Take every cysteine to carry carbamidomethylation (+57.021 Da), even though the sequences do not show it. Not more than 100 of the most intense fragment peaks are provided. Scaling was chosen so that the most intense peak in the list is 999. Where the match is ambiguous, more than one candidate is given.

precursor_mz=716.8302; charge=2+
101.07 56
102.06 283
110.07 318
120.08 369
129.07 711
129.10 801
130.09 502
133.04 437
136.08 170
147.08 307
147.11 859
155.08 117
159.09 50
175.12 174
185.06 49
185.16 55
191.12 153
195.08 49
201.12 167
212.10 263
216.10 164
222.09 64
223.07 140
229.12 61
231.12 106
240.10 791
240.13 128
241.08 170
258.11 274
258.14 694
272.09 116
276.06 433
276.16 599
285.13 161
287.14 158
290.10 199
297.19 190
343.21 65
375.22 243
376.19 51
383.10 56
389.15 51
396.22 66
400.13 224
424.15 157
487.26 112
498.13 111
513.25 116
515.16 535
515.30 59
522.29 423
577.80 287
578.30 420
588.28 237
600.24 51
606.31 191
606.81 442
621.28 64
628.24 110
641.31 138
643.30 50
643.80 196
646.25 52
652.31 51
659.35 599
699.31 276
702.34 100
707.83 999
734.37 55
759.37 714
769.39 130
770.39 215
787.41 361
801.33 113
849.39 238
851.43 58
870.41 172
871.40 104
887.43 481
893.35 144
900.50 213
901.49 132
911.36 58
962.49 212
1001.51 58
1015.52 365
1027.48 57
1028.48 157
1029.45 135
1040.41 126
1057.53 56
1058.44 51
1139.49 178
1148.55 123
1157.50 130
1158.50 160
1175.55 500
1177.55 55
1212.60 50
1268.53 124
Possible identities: {"EQCDIQHFVEK": "near certain"}
Modifications: only the fixed ones; Formula: C61H93N17O21S; Theoretical neutral mass: 1431.6453 Da; Mass error: +0.4 ppm; Explained intensity: 60%; From protein: Protein ENL (MLLT1, Q03111); Taxon: Homo sapiens; Precursor neutral mass: 1431.646 Da; Residues the ladder does not order: none
Fragment ions: prec-H2O++ 707.83; y1+ 147.11; y1-H2O+ 129.10; b2-H2O+ 240.10; y2-H2O+ 258.14; y2+ 276.16; y5+ 659.35; b4-H2O+ 515.16; y1-NH3+ 130.09; y9+ 1175.55; imm. C(cam) 133.04; int(CD) 276.06; y4+ 522.29; imm. F 120.08; y8+ 1015.52; y6+ 787.41; imm. H 110.07; a1+ 102.06; b2+ 258.11; y3+ 375.22; y9++ 588.28; b3-H2O+ 400.13; y6-NH3+ 770.39; y7+ 900.50; y10-NH3++ 643.80; b9-H2O+ 1139.49; b2-NH3+ 241.08; int(DI-CO) 201.12; int(HF) 285.13; b9+ isotope 1158.50; b7-H2O+ 893.35; b9+ 1157.50; y6-H2O+ 769.39; b8-H2O+ 1040.41; b10-H2O+ 1268.53; int(HFVE) 513.25; b5-H2O+ 628.24; int(DI) 229.12; b7+ 911.36; imm. Q 101.07; b5+ 646.25; int(CDI) 389.15; y10++ 652.31; b8+ 1058.44; int(FVE) 376.19; y10-H2O++ 643.30

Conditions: Material from Homo sapiens was analysed. Sample conditions: material: peripheral blood mononuclear cell nuclear extract; treatment: none (nuclear proteome); extract: nuclear extract, FASP digest; method: label-free, SAX fractionation; fraction: SAX pH 8. Fragmentation was carried out by HCD.